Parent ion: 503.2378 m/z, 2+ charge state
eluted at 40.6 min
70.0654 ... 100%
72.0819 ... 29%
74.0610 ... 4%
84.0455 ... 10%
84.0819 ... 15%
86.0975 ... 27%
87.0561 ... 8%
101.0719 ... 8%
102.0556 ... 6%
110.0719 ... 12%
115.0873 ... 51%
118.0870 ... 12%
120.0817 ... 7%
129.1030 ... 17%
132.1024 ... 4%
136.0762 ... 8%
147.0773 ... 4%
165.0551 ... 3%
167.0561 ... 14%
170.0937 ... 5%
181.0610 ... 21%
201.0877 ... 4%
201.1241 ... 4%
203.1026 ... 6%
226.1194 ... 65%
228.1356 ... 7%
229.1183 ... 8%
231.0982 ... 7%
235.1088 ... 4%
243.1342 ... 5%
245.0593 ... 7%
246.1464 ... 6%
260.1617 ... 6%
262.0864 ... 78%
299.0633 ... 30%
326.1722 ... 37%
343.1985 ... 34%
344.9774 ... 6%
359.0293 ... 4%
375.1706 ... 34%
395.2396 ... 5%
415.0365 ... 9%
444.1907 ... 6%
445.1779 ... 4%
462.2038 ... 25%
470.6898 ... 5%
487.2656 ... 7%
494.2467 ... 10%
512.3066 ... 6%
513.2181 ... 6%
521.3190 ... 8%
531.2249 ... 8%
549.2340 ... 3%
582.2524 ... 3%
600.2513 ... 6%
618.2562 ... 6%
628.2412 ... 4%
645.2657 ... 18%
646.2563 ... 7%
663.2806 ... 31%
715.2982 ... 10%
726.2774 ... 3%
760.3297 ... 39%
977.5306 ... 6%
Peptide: NM[+15.9949]ISSNPQV (very high)
PTMs: oxidation on M2 | Molecular formula: C40H68N12O16S | Monoisotopic mass: 1004.4597 Da | Precursor mass error: +1.3 ppm | Bond coverage: 7 of 8 | Protein match: Dystonin (DST, Q03001) | Location: 2300-2308 | Measured neutral mass: 1004.461 Da
Ions assigned:
* 70.0654 = imm(P)
* 72.0819 = imm(V)
* 84.0455 = imm(Q-NH3)
* 86.0975 = imm(L/I)
* 87.0561 = a(1)+
* 101.0719 = imm(Q)
* 118.0870 = y(1)+
* 201.1241 = int IS
* 226.1194 = int PQ
* 228.1356 = y(2)-H2O+
* 229.1183 = y(2)-NH3+
* 245.0593 = b(2)-NH3+
* 246.1464 = y(2)+
* 262.0864 = b(2)+
* 326.1722 = y(3)-NH3+
* 343.1985 = y(3)+
* 375.1706 = b(3)+
* 444.1907 = b(4)-H2O+
* 445.1779 = b(4)-NH3+
* 462.2038 = b(4)+
* 531.2249 = b(5)-H2O+
* 549.2340 = b(5)+
* 645.2657 = b(6)-H2O+
* 646.2563 = b(6)-NH3+
* 663.2806 = b(6)+
* 760.3297 = b(7)+

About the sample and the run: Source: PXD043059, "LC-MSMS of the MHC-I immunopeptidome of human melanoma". Sampled organism(s): Homo sapiens. Sample conditions: extract: MHC class I immunoprecipitated peptides. Digestion protocol: none (no protease). The experiment used orbitrap as its mass spectrometer.